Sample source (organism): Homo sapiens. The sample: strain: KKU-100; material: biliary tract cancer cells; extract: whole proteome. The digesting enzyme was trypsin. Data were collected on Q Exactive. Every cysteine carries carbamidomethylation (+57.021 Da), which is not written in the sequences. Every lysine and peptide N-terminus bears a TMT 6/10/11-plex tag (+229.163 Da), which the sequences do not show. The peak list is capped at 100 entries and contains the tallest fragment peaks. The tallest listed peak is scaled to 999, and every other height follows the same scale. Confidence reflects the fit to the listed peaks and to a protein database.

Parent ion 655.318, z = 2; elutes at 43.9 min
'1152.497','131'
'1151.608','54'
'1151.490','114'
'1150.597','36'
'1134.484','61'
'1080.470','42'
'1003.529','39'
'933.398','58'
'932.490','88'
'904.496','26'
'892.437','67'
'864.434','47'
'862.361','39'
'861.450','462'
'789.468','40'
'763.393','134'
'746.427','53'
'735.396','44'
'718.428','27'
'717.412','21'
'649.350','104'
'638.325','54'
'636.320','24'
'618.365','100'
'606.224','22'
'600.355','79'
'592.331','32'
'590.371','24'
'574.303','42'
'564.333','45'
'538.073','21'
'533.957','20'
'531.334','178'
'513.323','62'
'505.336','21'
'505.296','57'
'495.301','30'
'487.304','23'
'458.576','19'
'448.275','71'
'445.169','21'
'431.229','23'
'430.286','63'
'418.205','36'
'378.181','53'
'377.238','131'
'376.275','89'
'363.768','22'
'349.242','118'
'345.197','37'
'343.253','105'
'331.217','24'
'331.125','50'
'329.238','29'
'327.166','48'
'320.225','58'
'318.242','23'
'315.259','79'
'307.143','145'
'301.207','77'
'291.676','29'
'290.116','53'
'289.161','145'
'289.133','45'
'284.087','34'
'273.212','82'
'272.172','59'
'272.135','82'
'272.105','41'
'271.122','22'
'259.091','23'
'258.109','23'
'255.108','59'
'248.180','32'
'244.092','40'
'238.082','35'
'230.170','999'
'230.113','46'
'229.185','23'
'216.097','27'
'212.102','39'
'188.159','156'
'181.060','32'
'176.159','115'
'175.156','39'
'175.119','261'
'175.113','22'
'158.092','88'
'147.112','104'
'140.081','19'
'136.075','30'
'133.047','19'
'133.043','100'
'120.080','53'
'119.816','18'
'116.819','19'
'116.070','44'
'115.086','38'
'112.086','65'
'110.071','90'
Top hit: FAGSGNEENR
Estimated probability: 0.99
Modifications: only the fixed ones; Formula: C51[13C]4H85N16[15N]O20; Calculated monoisotopic mass: 1308.6261 Da; Explained intensity: 38%; Cleavages seen: 9 of 9; Stretches of unproven order: none
Marked peaks: 175.12 (y1), 289.16 (y2), 418.21 (y3), 862.36 (y8), 933.40 (y9), 377.24 (b1), 448.28 (b2), 505.30 (b3), 592.33 (b4), 649.35 (b5), 763.39 (b6), 892.44 (b7), 158.09 (y1-NH3), 272.14 (y2-NH3), 349.24 (a1), 564.33 (a4), 735.40 (a6), 864.43 (a7), 216.10 (AGS internal), 112.09 (imm R-NH3), 120.08 (imm F), 230.17 (whole tag)